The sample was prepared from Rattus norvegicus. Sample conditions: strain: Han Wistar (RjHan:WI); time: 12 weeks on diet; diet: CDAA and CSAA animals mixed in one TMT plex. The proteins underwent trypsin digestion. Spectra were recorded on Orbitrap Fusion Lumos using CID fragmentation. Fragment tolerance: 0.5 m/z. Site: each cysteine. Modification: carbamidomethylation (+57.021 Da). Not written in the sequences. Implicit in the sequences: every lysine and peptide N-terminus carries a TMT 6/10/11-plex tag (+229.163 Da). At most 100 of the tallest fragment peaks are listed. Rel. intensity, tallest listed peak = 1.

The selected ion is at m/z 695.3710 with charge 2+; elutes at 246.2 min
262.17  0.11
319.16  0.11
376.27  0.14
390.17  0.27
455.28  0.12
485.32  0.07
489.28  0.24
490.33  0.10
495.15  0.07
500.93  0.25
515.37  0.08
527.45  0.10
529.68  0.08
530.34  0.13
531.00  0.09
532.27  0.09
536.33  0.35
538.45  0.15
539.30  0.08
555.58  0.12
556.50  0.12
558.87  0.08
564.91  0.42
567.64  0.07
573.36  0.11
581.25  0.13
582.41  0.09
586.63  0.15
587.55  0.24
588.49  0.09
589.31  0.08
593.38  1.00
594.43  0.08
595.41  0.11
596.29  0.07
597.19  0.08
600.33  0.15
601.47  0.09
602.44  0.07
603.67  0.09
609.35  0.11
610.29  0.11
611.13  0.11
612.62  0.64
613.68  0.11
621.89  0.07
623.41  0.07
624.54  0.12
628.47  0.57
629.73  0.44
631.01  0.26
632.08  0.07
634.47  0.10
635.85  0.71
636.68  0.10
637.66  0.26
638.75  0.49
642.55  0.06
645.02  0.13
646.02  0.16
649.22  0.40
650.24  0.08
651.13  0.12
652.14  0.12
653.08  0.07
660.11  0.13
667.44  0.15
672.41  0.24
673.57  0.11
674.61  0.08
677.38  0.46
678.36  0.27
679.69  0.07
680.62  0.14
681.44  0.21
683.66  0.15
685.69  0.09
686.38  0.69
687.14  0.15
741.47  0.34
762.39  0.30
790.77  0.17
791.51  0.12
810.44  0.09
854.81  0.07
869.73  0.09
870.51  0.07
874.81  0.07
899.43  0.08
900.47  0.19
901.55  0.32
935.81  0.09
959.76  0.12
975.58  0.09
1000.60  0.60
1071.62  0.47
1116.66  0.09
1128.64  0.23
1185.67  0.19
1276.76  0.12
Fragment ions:
y2+	262.17
y3+	319.16
y4+	390.17
y5+	489.28
y5+ M+1	490.33
b3+	515.37
a4+	600.33
b4+	628.47
y6+	649.22
y6+ M+1	650.24
p-H2O++	686.38
b5+	741.47
y7+	762.39
b6+	901.55
b7+	1000.60
b8+	1071.62
b9+	1128.64
b10+	1185.67
Leading candidate: VDAILCVAGGW
Estimated confidence: confident, 99%
Molecular formula: C60[13C]4H101N14[15N]O17S
Theoretical neutral mass: 1388.7325 Da
Backbone bonds with an ion: 8 of 10
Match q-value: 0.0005
Organism: Rattus norvegicus
Precursor neutral mass: 1388.727 Da
Residues whose order the peaks leave open: V1-A3